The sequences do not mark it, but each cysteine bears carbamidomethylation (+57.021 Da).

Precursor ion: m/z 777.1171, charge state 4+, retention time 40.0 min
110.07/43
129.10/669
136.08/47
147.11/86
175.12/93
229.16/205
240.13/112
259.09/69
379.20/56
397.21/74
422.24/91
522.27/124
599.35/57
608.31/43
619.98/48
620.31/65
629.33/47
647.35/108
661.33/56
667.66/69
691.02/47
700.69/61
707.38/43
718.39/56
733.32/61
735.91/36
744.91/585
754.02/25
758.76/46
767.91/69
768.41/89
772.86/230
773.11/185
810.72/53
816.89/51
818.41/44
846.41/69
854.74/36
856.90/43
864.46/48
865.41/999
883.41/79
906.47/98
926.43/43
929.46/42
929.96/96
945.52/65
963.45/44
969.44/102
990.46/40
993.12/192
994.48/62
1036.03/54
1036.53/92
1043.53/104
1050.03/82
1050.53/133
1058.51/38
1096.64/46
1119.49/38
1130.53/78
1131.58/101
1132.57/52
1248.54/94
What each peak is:
175.12 y(1)
599.35 y(5)
816.89 y(15)++
865.41 y(16)++
929.46 y(17)++
619.98 y(17)+++
1058.51 y(19)++
1130.53 y(21)++
754.02 y(21)+++
810.72 y(23)+++
883.41 y(25)+++
926.43 y(26)+++
969.44 y(27)+++
993.12 y(28)+++
733.32 b(7)
846.41 b(8)
990.46 b(10)
1119.49 b(11)
1248.54 b(12)
856.90 y(16)-NH3++
818.41 a(8)
772.86 prec-NH3++++
620.31 y(17)+++ isotope
773.11 prec-NH3++++ isotope
Ranking: {"KAEESMGIGSEEKPGTGRDEAEMSPVVER": "99%"}
Formula: C126H209N37O50S2
Calculated mass: 3104.4390 Da
Precursor error: +0.1 ppm
Share of listed intensity explained: 41%
Backbone bonds with an ion: 14 of 28
Species: Homo sapiens
Neutral mass: 3104.439 Da
Order taken from the database: S5-M6, G9-S10, G15-S24, P25-E28

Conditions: The material is from Homo sapiens. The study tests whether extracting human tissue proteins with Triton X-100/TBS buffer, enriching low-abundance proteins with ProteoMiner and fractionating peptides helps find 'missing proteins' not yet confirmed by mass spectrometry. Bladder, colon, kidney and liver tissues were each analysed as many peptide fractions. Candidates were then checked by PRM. Sample details: material: kidney tissue; method: LC-MS/MS, Q Exactive HF. Cleaved with trypsin. The peptide ions were fragmented by HCD.